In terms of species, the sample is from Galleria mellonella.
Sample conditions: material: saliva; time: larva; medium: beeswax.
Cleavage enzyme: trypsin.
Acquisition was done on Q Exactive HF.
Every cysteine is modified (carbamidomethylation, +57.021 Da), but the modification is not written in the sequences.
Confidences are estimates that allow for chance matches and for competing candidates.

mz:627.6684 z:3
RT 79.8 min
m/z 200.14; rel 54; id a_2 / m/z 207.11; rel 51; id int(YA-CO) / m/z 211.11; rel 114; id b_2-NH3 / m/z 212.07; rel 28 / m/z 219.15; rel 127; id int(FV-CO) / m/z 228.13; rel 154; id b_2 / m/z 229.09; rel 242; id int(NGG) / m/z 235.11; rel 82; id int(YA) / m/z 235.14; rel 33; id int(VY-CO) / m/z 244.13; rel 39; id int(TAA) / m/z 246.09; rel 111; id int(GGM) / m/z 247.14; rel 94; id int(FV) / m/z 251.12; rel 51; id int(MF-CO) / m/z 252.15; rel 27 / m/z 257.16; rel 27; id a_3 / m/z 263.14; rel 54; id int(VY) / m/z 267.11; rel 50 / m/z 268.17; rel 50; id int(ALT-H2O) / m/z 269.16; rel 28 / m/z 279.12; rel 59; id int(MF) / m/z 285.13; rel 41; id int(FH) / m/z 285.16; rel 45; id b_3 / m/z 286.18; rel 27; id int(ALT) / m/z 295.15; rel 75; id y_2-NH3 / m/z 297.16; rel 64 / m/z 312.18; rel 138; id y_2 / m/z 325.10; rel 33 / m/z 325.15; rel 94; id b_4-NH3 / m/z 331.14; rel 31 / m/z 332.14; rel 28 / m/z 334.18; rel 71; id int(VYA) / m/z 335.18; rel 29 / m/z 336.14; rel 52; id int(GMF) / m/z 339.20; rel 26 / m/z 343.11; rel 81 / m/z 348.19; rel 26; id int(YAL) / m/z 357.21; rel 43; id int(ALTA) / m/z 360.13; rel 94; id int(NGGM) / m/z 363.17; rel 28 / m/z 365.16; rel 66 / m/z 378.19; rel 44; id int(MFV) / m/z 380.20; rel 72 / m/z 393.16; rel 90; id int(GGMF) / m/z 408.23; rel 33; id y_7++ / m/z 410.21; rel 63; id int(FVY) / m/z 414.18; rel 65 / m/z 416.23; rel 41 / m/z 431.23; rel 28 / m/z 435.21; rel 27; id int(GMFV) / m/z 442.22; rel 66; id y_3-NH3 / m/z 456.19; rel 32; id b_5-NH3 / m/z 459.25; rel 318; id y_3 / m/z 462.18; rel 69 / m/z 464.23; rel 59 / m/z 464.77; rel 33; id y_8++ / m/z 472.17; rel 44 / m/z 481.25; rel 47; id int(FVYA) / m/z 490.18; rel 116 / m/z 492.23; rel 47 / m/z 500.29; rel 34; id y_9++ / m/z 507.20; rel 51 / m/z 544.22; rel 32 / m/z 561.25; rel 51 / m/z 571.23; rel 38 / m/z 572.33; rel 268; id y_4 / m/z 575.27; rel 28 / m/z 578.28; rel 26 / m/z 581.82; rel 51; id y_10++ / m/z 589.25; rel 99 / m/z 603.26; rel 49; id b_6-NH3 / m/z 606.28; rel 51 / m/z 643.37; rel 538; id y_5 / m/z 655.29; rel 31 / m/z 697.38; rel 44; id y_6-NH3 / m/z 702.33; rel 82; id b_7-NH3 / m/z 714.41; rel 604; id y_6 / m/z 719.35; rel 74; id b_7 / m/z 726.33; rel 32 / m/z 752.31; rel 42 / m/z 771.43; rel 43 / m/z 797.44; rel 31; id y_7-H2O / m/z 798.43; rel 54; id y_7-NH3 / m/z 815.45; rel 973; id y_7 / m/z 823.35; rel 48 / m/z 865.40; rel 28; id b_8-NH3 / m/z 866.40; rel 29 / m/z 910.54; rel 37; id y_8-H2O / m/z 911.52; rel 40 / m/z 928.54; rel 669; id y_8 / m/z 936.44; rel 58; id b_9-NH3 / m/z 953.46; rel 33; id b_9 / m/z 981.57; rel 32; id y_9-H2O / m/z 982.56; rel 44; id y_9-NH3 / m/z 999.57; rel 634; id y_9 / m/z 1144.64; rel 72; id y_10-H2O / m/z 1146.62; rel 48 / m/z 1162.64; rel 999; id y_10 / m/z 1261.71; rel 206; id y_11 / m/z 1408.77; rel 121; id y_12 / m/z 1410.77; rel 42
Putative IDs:
* INGGMFVYALTAAIFHR, 0.99
Theoretical neutral mass: 1879.9767 Da; Matched intensity: 83%; Bond coverage: 13 of 16; Residues whose order the peaks leave open: I1-N2, G4-M5, H16-R17